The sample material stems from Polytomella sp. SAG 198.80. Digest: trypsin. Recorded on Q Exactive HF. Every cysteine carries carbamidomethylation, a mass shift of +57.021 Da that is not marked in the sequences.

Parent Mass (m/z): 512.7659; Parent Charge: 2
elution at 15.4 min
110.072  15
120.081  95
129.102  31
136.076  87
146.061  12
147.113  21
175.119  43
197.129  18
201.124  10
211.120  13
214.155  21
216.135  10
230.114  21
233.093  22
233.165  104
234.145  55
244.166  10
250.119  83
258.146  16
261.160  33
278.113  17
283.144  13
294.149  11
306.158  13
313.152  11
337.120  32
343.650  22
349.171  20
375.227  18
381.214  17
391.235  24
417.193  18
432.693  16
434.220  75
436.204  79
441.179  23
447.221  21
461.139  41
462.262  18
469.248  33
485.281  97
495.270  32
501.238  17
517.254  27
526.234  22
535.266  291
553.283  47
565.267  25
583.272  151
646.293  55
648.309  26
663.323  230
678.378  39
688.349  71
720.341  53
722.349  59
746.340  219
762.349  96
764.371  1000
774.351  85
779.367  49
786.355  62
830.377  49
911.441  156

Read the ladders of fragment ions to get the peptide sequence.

Precursor m/z 512.7659, charge 2+, neutral mass 1023.517 Da.

The y series is read from the C-terminus and starts from water plus a proton (19.018):
y1 175.119: +156.101 = R
y2 306.158: +131.039 = M
y 434.220: +128.062 = a gap that fits Q, or A + G (order open)
y 535.266: +101.046 = T
y 663.323: +128.057 = Q
y 764.371: +101.048 = T
y 911.441: +147.070 = F
Remainder from the last y ion to MH+: 113.08 = L/I

What the steps support is LFTQT<128.062>MR; they leave the rest open. Mass does not tell L from I, so L stands for either.

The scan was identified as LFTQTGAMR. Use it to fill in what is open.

Gap 128.062 -> GA (128.059)
Total: 1023.517 Da calculated, 1023.517 Da from the precursor.

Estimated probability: 99%
Marked peaks: 764.371 (y7) | 535.266 (y5) | 663.323 (y6) | 911.441 (y8) | 233.165 (a2) | 120.081 (imm. F) | 434.220 (y4) | 646.293 (y6-NH3) | 175.119 (y1) | 261.160 (b2) | 517.254 (y5-H2O) | 230.114 (internal-TQ) | 447.221 (y8-H2O^2) | 417.193 (y4-NH3) | 306.158 (y2)
Probably mixed in: NYYFSDSK (2+, m/z 512.22): 147.113 (y1) | 234.145 (y2) | 278.113 (b2) | 349.171 (y3) | 436.204 (y4) | 441.179 (b3) | 583.272 (y5) | 746.340 (y6)